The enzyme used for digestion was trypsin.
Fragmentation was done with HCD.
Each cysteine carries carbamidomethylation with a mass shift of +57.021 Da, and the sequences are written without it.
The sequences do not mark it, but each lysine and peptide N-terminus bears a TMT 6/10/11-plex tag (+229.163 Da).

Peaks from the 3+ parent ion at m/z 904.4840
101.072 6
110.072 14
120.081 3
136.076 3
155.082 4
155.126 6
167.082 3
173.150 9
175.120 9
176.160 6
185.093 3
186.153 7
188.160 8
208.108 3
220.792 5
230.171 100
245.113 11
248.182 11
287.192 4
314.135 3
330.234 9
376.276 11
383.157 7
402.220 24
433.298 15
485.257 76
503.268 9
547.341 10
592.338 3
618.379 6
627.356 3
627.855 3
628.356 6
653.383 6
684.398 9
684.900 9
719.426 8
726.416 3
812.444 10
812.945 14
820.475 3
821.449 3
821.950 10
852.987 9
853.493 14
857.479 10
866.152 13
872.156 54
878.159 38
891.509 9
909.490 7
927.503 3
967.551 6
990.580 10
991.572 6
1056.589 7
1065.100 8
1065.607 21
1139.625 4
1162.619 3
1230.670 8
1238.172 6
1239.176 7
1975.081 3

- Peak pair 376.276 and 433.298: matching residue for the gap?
  The gap equals 57.022 and corresponds to glycine (G), which has a residue mass of 57.021.

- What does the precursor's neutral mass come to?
  A neutral mass of 2710.430 Da follows from (m/z − 1.00728) × 3.

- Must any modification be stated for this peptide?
  Yes. Modification list: phosphorylation on T3.

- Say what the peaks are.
  intact tag 230.171 | b3-H3PO4 485.257 | b2 402.220 | y2 433.298 | y13++ isotope 853.493 | b12-H3PO4++ isotope 812.945 | y1 376.276 | b12-H3PO4++ 812.444 | y3 547.341 | y8 990.580 | y13++ 852.987 | y7 891.509 | y5 719.426 | y17++ 1065.100 | b7-H3PO4 909.490 | y17-NH3++ 1056.589 | y4 618.379 | Q immonium 101.072 | b1 287.192 | y6 820.475 | b10-H3PO4++ 726.416 | y10 1162.619

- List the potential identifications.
  GDT[+79.9663]PVLDKGQGDVATTANGK, probability 0.99

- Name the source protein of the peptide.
  C-Jun-amino-terminal kinase-interacting protein 3 (Mapk8ip3, Q9ESN9), residues 867 to 886 (shared; other genes: 1).